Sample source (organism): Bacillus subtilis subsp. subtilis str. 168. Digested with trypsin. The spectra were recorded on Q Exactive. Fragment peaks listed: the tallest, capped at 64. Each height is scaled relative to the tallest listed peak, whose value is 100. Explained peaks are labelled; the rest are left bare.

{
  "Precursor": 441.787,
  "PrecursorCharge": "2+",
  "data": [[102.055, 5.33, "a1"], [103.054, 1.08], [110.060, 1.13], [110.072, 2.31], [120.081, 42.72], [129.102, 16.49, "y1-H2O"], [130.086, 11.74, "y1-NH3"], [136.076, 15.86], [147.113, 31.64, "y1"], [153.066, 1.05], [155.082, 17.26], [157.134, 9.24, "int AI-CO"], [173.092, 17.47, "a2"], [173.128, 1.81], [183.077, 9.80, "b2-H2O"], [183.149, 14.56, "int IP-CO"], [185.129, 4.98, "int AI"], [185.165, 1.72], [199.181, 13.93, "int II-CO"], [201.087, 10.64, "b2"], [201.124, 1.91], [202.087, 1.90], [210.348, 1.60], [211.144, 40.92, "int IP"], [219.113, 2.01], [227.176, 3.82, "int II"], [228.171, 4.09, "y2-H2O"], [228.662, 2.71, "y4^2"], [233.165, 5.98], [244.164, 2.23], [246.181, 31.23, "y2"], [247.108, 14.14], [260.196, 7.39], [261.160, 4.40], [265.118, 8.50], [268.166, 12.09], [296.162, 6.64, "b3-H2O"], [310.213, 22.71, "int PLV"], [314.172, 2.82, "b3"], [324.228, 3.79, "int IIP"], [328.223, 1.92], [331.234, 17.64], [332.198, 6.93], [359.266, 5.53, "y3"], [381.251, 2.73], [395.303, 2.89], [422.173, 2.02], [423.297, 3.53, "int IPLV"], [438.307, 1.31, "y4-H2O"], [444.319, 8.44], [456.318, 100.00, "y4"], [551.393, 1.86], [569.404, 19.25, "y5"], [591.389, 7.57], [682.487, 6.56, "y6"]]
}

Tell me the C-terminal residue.
Residue: lysine (K).

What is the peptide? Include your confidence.
1) EAIIPLVK, 0.99

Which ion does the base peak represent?
The identity of the m/z 456.318 peak is y4: the last 4 residues (PLVK), charge 1+.

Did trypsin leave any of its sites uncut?
Zero missed sites.

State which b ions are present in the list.
b2 and b3.

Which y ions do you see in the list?
y1, y2, y3, y4, y5 and y6.